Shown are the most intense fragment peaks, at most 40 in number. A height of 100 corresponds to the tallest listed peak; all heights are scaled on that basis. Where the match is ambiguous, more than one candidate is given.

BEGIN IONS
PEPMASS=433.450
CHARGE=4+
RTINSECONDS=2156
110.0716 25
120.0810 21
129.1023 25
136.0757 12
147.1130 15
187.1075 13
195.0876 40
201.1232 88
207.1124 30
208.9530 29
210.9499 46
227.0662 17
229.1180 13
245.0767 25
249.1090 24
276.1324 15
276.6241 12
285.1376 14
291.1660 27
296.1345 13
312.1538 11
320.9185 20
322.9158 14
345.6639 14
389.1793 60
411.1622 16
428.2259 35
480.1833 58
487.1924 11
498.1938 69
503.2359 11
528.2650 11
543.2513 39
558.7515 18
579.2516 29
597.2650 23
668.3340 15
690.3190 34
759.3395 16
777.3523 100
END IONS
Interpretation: GHTDSVQDISFDHSGK selected as M+1
Confidence: 90%
Modifications: none; Molecular formula: C72H108N22O28; Calculated monoisotopic mass: 1728.7703 Da; Intensity explained: 73%; Bonds covered: 12 of 15; Taxon: Homo sapiens
Ions assigned: 147.1130 -> y1, 291.1660 -> y3, 428.2259 -> y4, 543.2513 -> y5, 690.3190 -> y6, 345.6639 -> y6 2+, 777.3523 -> y7, 389.1793 -> y7 2+, 503.2359 -> y9 2+, 195.0876 -> b2, 296.1345 -> b3, 411.1622 -> b4, 498.1938 -> b5, 597.2650 -> b6, 129.1023 -> y1-H2O, 187.1075 -> y2-NH3, 759.3395 -> y7-H2O, 558.7515 -> y10-NH3 2+, 480.1833 -> b5-H2O, 579.2516 -> b6-H2O, 201.1232 -> IS internal, 229.1180 -> DI internal, 487.1924 -> SFDH internal, 110.0716 -> imm. H, 120.0810 -> imm. F

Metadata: The sample derives from Homo sapiens. The proteins underwent trypsin digestion. For these spectra the fragmentation method was HCD.